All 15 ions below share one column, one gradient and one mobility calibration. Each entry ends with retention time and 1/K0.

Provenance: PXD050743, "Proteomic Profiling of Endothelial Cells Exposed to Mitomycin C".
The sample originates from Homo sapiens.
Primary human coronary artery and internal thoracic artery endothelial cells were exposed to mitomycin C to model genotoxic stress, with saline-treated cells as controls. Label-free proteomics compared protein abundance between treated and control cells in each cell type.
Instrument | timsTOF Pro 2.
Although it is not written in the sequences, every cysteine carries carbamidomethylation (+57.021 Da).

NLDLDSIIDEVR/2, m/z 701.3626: 57.2 min, 1/K0 0.988
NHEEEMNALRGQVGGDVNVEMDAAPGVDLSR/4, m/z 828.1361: 38.5 min, 1/K0 1.050
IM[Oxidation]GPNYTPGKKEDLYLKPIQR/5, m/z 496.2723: 24.1 min, 1/K0 0.837
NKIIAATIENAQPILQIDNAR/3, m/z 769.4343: 46.2 min, 1/K0 0.932
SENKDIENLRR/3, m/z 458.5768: 8.3 min, 1/K0 0.756
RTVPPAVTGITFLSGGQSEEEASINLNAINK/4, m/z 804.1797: 52.5 min, 1/K0 1.084
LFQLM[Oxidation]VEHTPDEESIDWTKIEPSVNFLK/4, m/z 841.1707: 58.0 min, 1/K0 1.046
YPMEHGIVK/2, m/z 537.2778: 14.0 min, 1/K0 0.881
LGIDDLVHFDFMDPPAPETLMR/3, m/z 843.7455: 62.1 min, 1/K0 0.952
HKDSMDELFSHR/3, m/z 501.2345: 16.9 min, 1/K0 0.790
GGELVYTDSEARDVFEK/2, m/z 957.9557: 30.0 min, 1/K0 1.197
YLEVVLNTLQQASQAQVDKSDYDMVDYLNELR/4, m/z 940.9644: 61.2 min, 1/K0 1.138
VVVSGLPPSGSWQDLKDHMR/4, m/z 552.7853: 38.1 min, 1/K0 0.855
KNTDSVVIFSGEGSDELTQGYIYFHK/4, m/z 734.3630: 47.7 min, 1/K0 0.980
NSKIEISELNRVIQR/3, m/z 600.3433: 30.5 min, 1/K0 0.894